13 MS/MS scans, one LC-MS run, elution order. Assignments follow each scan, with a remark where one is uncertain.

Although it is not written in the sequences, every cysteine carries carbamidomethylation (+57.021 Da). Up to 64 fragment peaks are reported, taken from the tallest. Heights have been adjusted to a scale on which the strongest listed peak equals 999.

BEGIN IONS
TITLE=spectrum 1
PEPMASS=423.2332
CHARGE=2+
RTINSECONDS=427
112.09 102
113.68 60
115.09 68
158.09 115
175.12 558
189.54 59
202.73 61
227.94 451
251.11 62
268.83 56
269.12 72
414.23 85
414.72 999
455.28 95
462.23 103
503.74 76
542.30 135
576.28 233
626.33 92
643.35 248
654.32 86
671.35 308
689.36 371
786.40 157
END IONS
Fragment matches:
- precursor-NH3 2+, 414.72
- y1, 175.12
- y6, 689.36
- b6, 671.35
- a6, 643.35
- y5, 576.28
- b5, 542.30
- y1-NH3, 158.09
- y4, 462.23
- R-NH3 immonium, 112.09
- b4, 455.28
- b6-NH3, 654.32
- precursor-H2O 2+, 414.23
First choice: RINASER - 98%
Mods: none | Precursor error: +0.4 ppm | Protein's organism: Heterocephalus glaber

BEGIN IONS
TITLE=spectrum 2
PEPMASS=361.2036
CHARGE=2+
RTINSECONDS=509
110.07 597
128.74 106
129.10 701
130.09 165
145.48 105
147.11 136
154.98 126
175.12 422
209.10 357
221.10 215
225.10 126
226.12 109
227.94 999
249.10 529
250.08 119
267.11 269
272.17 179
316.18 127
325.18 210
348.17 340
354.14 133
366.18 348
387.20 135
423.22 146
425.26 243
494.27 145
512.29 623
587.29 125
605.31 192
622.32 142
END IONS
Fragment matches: none
First choice: no reliable match

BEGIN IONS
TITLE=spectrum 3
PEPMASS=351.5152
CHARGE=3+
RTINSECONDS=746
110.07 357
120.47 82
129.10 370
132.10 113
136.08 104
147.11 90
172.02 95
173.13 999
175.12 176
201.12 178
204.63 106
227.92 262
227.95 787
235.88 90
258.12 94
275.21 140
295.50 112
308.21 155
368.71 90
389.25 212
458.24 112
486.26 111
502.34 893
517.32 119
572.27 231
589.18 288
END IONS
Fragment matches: none
First choice: unidentified

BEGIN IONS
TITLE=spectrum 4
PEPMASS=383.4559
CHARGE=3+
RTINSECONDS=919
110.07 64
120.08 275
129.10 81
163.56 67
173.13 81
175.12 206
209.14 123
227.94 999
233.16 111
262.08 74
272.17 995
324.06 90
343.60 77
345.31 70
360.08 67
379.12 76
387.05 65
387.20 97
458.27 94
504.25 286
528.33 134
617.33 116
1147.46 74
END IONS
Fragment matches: none
First choice: unknown

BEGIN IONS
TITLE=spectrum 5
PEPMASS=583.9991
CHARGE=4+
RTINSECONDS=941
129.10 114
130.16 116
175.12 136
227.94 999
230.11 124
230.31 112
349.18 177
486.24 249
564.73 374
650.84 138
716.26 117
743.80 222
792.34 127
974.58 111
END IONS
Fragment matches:
- y9 2+, 564.73
- y4, 486.24
- y13 2+, 743.80
- y3, 349.18
- y1, 175.12
- b2, 230.11
First choice: TQSNDTSLDSGVDM(ox)NEHHSSR - 90%
Mods: oxidation on M14 | Precursor error: +2.2 ppm

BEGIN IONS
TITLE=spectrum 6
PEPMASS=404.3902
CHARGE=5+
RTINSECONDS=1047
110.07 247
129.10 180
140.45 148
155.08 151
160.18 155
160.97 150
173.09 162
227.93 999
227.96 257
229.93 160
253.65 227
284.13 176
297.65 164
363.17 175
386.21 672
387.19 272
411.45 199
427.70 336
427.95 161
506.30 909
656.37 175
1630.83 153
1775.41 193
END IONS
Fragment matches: none
First choice: unknown

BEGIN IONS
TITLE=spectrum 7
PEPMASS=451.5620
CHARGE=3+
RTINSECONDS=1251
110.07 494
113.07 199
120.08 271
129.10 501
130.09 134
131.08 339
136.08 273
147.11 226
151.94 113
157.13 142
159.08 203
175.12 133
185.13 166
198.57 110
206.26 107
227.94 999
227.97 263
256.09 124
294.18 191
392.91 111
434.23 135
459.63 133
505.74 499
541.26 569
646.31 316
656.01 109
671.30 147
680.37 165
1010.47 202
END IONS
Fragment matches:
- y9 2+, 541.26
- y1-H2O, 129.10
- y8 2+, 505.74
- a2, 131.08
- F immonium, 120.08
- y1, 147.11
- b2, 159.08
- y2, 294.18
- y5, 680.37
- y1-NH3, 130.09
First choice: GTLASDQEKEFK - 98%
Mods: none | Precursor error: +1.6 ppm

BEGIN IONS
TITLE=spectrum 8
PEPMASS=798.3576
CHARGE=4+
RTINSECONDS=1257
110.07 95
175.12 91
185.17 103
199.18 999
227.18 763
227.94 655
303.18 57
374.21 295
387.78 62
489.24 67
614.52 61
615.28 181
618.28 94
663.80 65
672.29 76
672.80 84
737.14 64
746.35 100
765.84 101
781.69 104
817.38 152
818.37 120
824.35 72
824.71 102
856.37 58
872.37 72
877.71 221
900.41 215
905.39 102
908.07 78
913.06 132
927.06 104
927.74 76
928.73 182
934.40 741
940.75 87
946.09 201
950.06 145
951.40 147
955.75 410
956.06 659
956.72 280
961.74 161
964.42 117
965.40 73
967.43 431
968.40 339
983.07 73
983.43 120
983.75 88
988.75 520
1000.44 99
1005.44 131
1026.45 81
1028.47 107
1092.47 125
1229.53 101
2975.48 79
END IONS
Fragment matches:
- a2, 199.18
- b2, 227.18
- y25 3+, 988.75
- y24 3+, 955.75
- y3, 374.21
- y22 3+, 877.71
- y10 2+, 615.28
- y7, 817.38
- y9, 1092.47
- y8, 964.42
- y20 3+, 781.69
- y10, 1229.53
- y6, 746.35
- H immonium, 110.07
- y5, 618.28
- y1, 175.12
- y26 3+, 1026.45
- y11 2+, 672.29
- y21 3+, 824.35
- y4, 489.24
- y2, 303.18
First choice: LLVSM(ox)CQGNRDENQSVNHQM(ox)AQEDAQR - 99%
Mods: oxidation on M5 and oxidation on M20 | Precursor error: +0.8 ppm | Protein's organism: Heterocephalus glaber

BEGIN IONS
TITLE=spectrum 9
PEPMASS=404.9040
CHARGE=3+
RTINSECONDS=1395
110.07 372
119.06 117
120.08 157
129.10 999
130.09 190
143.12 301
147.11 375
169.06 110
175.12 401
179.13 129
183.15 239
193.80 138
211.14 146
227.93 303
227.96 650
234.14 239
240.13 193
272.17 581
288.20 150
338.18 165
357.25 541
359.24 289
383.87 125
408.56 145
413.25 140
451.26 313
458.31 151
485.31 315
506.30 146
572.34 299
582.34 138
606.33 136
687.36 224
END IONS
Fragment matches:
- y1-H2O, 129.10
- y3, 357.25
- y1, 147.11
- y5, 485.31
- y6, 572.34
- y7, 687.36
- y1-NH3, 130.09
- b4, 413.25
- y3 2+, 179.13
- b2-NH3, 169.06
First choice: GQKVLDSGAPIK - 98%
Mods: none | Precursor error: +2.3 ppm

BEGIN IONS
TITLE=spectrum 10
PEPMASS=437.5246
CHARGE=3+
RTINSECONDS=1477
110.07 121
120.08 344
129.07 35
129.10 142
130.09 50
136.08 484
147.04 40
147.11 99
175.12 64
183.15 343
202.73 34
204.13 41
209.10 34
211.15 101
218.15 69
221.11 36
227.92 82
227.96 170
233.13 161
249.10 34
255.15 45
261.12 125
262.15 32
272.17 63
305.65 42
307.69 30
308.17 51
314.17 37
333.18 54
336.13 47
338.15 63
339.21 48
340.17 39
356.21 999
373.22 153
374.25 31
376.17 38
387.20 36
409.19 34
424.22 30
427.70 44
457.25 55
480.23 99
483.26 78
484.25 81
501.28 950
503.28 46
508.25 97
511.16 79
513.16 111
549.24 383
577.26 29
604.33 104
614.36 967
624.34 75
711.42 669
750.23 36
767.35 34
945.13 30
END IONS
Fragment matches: none
First choice: no confident match

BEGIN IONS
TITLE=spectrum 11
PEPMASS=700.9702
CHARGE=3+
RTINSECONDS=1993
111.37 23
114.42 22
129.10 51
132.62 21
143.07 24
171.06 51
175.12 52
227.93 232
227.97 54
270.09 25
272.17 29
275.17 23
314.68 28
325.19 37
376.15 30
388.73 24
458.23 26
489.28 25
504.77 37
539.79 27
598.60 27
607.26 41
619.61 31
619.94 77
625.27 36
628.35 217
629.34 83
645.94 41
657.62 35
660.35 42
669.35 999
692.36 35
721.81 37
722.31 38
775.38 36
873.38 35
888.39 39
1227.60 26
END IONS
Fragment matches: none
First choice: none found

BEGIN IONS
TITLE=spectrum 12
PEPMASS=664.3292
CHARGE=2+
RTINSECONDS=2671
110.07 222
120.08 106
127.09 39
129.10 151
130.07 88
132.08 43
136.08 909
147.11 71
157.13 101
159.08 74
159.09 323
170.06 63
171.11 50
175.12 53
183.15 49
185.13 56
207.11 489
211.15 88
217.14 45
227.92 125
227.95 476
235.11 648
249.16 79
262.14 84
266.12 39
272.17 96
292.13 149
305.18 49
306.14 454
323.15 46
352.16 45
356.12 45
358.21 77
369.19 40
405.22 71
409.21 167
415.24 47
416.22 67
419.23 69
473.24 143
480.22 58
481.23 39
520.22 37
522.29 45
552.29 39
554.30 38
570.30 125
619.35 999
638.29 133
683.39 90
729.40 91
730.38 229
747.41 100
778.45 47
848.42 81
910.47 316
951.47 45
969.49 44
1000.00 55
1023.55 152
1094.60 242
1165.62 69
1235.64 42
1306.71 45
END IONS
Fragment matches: none
First choice: no confident match

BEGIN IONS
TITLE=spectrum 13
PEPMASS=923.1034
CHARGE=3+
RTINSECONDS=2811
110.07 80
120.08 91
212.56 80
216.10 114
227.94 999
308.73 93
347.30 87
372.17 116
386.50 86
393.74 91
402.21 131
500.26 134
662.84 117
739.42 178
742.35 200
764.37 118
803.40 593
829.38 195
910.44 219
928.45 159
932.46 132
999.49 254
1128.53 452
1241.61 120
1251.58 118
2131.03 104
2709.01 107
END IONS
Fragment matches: none
First choice: no peptide assigned
Seems to contain ions of: AYHEQLSVAEITNACFEPANQM(ox)VK [z=3] - b3 372.17, b6 742.35, y7 803.40, b7 829.38, b8 928.45, b9 999.49, b10 1128.53, b11 1241.61

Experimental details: Species listed for the study: Mus musculus and Heterocephalus glaber. Tissue homogenized in RIPA, SDS-PAGE, gel bands (22-65 kDa) excised, reduced, alkylated, trypsin digested, StageTip cleanup; nanoLC C18 on Orbitrap Exploris 480 with FAIMS (-40/-60 V), DDA top 12. The sample: extract: in-gel tryptic digest. Digestion enzyme: trypsin. Setup: Orbitrap Exploris 480, HCD.